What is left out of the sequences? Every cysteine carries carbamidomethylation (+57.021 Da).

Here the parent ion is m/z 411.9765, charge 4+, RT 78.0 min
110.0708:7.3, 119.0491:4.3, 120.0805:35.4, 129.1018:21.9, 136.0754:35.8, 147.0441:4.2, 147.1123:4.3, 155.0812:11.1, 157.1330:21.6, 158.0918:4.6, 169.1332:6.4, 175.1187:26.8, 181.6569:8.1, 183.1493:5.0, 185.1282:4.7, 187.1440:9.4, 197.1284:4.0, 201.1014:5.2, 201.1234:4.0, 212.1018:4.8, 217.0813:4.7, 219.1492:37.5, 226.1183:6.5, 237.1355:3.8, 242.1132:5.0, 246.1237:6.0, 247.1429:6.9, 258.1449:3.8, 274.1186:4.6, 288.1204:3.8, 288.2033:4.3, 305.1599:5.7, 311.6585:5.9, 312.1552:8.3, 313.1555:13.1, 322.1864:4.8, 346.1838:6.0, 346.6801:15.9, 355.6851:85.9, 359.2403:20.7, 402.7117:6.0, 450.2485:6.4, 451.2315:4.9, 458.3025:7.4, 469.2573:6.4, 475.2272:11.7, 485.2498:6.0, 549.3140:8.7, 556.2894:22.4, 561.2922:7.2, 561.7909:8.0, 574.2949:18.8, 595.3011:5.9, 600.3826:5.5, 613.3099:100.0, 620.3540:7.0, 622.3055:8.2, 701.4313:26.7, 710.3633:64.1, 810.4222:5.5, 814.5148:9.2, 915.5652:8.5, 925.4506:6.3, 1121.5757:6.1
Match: ALPNKPVDVHVEGNR (prob. 0.99)
Modifications: none
Molecular formula: C71H117N23O22
Theoretical neutral mass: 1643.8744 Da
Error: +1.5 ppm
Intensity explained: 18%
Bond coverage: 8 of 14
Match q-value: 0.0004
From protein: Beta sliding clamp (dnaN, P9WNU1)
Position in protein: 92-106
Protein's organism: Mycobacterium tuberculosis
Order not fixed by the main ion series: A1-L2, P3-K5, P6-V7, V9-H10, G13-N14
What each peak is:
175.12	y(1)
346.18	y(3)
475.23	y(4)
574.29	y(5)
810.42	y(7)
925.45	y(8)
1121.58	y(10)
561.29	y(10)^2+
185.13	b(2)
158.09	y(1)-NH3
556.29	y(5)-H2O
157.13	a(2)
110.07	immonium H
561.79	y(10)^2+ 13C

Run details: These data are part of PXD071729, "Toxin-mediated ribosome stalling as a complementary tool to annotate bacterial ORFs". The sample material stems from Mycobacterium tuberculosis H37Rv. The peptides result from digestion with trypsin. Acquired on Orbitrap Eclipse.